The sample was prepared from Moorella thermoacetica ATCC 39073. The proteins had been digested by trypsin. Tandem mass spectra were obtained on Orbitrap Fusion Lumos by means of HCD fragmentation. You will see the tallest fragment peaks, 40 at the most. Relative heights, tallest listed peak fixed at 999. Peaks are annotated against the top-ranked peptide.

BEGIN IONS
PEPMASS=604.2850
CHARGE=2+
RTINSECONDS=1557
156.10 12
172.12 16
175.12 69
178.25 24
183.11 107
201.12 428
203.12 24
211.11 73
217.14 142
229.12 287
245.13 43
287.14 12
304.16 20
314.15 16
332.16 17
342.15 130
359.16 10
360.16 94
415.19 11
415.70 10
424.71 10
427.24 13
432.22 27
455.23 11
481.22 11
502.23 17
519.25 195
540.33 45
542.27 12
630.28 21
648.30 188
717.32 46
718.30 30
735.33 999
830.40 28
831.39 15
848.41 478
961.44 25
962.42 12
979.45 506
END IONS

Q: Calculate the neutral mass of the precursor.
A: First m/z − 1.00728, then × 2: 1206.555 Da.

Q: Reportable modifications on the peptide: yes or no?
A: Modifications to report: none.

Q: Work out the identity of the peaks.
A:
- y1 +R, 175.12
- y2 +E, 304.16
- y3 +Q, 432.22
- y4 +S, 519.25
- y5 +E, 648.30
- y6 +S, 735.33
- y7 +L, 848.41
- y7(2+), 424.71
- y8 +M, 979.45
- b2 +EV, 229.12
- b3 +M, 360.16
- y2-NH3, 287.14
- y3-NH3, 415.19
- y4-NH3, 502.23
- y5-H2O, 630.28
- y6-H2O, 717.32
- y6-NH3, 718.30
- y6-H2O(2+), 359.16
- y7-H2O, 830.40
- y7-NH3, 831.39
- y7-H2O(2+), 415.70
- y8-H2O, 961.44
- y8-NH3, 962.42
- y8-H2O(2+), 481.22
- b2-H2O, 211.11
- b3-H2O, 342.15
- b4-H2O, 455.23
- b5-H2O, 542.27
- a2, 201.12
- a3, 332.16
- ML-CO internal, 217.14
- ML internal, 245.13

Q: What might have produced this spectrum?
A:
* EVMLSESQER: high

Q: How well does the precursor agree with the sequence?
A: We calculate m/z 604.2848, so the error is +0.3 ppm.

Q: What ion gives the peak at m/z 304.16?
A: The peak at m/z 304.16 is y2: the last 2 residues (ER), charge 1+.

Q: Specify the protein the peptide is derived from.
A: Phosphoribosylformylglycinamidine synthase subunit PurL (purL, Q2RGU5), residues 300 to 309 (shared; other genes: 1).